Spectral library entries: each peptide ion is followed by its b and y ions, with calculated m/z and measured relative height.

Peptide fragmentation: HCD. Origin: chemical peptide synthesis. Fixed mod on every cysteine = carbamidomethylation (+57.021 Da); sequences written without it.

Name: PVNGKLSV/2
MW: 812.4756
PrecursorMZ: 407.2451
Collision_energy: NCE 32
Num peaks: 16
118.09 45 y1+
197.13 94 b2+
205.12 77 y2+
305.19 8 b6++
309.18 3 y6++
311.17 26 b3+
318.20 7 y3+
348.71 10 b7++
368.19 8 b4+
446.30 24 y4+
496.29 29 b5+
503.32 40 y5+
609.37 14 b6+
617.36 100 y6+
696.40 4 b7+
716.43 51 y7+

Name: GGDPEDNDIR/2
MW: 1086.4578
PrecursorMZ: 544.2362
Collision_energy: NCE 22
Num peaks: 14
115.05 1 b2+
175.12 3 y1+
230.08 10 b3+
288.20 9 y2+
327.13 2 b4+
429.70 100 y7++
456.17 2 b5+
487.21 17 y8++
517.27 3 y4+
571.20 5 b6+
632.30 5 y5+
761.34 4 y6+
800.27 2 b8+
858.40 14 y7+

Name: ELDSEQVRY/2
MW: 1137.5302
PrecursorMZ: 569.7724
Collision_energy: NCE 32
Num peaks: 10
182.08 6 y1+
243.13 9 b2+
338.18 49 y2+
358.16 2 b3+
437.25 35 y3+
565.31 64 y4+
694.35 37 y5+
781.38 65 y6+
896.41 100 y7+
1009.49 4 y8+

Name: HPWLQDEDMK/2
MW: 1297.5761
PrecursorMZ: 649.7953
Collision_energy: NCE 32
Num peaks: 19
147.11 63 y1+
235.12 100 b2+
278.15 99 y2+
393.18 11 y3+
421.20 6 b3+
522.22 21 y4+
532.74 4 y8++
534.28 4 b4+
581.27 45 y9++
637.25 10 y5+
662.34 3 b5+
765.31 16 y6+
777.37 5 b6+
878.39 51 y7+
906.41 5 b7+
1021.44 13 b8+
1064.47 51 y8+
1152.48 7 b9+
1161.52 40 y9+

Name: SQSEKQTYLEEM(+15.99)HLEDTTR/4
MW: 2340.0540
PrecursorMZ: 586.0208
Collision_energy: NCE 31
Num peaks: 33
175.12 13 y1+
216.10 58 b2+
276.17 4 y2+
303.13 4 b3+
377.21 25 y3+
395.19 6 b7++
432.17 3 b4+
436.22 18 y7++
463.88 3 y11+++
492.24 17 y4+
509.73 20 y8++
518.24 4 y12+++
533.26 12 b9++
560.27 7 b5+
574.26 32 y9++
621.28 46 y5+
637.30 21 y15+++
638.78 51 y10++
680.32 7 y16+++
688.33 36 b6+
695.32 100 y11++
709.33 65 y17+++
734.37 33 y6+
776.85 31 y12++
789.37 26 b7+
827.37 23 y13++
871.43 23 y7+
891.40 11 y14++
925.42 3 b15++
952.44 13 b8+
955.45 7 y15++
1018.46 4 y8+
1147.50 4 y9+

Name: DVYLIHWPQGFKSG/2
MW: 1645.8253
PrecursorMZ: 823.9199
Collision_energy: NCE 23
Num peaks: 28
163.07 4 y2+
215.10 14 b2+
291.17 44 y3+
378.17 83 b3+
438.23 7 y4+
491.25 82 b4+
495.26 20 y5+
522.26 11 y9++
578.80 9 y10++
604.33 41 b5+
623.31 6 y6+
635.34 30 y11++
678.84 10 b11++
716.87 65 y12++
720.37 96 y7+
741.39 70 b6+
742.89 16 b12++
766.41 31 y13++
786.40 66 b13++
906.45 70 y8+
927.47 75 b7+
1024.53 5 b8+
1043.51 100 y9+
1152.58 19 b9+
1156.59 32 y10+
1209.61 19 b10+
1269.67 11 y11+
1356.67 33 b11+

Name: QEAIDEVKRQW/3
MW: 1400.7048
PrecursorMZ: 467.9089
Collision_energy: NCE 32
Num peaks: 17
205.10 15 y1+
258.11 5 b2+
309.18 10 y4++
329.15 3 b3+
358.71 41 y5++
423.24 18 y6++
480.75 100 y7++
489.26 47 y3+
535.29 6 b9++
537.29 48 y8++
572.81 66 y9++
599.31 15 b10++
617.35 77 y4+
637.33 12 y10++
716.42 34 y5+
845.46 18 y6+
960.49 49 y7+

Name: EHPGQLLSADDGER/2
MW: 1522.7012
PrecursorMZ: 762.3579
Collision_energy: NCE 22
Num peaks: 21
175.12 3 y1+
267.11 82 b2+
361.18 15 y3+
364.16 2 b3+
421.18 2 b4+
476.21 12 y4+
549.24 4 b5+
591.24 3 y5+
629.31 100 y12++
662.33 5 b6+
697.84 8 y13++
749.31 15 y7+
775.41 6 b7+
862.39 12 y8+
975.47 5 y9+
1048.51 5 b10+
1103.53 2 y10+
1160.55 4 y11+
1163.53 5 b11+
1257.61 78 y12+
1349.60 1 b13+

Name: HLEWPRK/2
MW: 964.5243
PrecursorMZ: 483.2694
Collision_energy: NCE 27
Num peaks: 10
147.11 2 y1+
251.15 67 b2+
380.19 11 b3+
400.27 9 y3+
410.22 12 b6++
414.74 9 y6++
566.27 3 b4+
586.35 25 y4+
715.39 100 y5+
828.47 53 y6+

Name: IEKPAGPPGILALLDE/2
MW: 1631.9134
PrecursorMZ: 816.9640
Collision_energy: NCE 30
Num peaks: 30
148.06 28 y1+
243.13 25 b2+
263.09 100 y2+
371.23 9 b3+
376.17 46 y3+
424.24 6 b9++
480.78 29 b10++
489.26 18 y4+
537.32 31 b11++
539.32 11 b5+
560.29 8 y5+
572.84 70 b12++
596.34 17 b6+
629.38 34 b13++
673.38 7 y6+
685.92 6 b14++
693.39 7 b7+
743.44 13 b15++
847.47 16 b9+
940.53 6 y9+
960.55 46 b10+
1037.59 19 y10+
1073.64 38 b11+
1094.61 6 y11+
1144.67 80 b12+
1257.76 63 b13+
1262.70 19 y13+
1370.84 16 b14+
1390.79 10 y14+
1485.87 2 b15+

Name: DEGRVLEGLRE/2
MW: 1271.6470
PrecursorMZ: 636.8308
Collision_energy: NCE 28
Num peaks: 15
148.06 4 y1+
245.08 4 b2+
458.20 4 b4+
474.27 17 y4+
514.80 58 y9++
557.27 2 b5+
563.30 16 b10++
579.32 100 y10++
603.31 4 y5+
670.35 2 b6+
716.39 7 y6+
799.39 12 b7+
815.46 8 y7+
856.42 3 b8+
969.50 4 b9+

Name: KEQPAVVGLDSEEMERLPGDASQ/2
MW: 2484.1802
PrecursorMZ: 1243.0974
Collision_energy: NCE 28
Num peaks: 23
147.08 5 y1+
258.14 5 b2+
386.20 65 b3+
554.29 15 b5+
574.25 60 y6+
653.36 55 b6+
687.33 10 y7+
752.43 70 b7+
809.45 10 b8+
843.43 20 y8+
922.54 15 b9+
956.48 5 b17++
972.47 5 y9+
1037.56 30 b10+
1050.50 20 y20++
1091.03 100 b20++
1103.52 10 y10+
1114.53 20 y21++
1126.55 15 b21++
1170.06 20 b22++
1179.05 10 y22++
1232.56 10 y11+
1448.63 15 y13+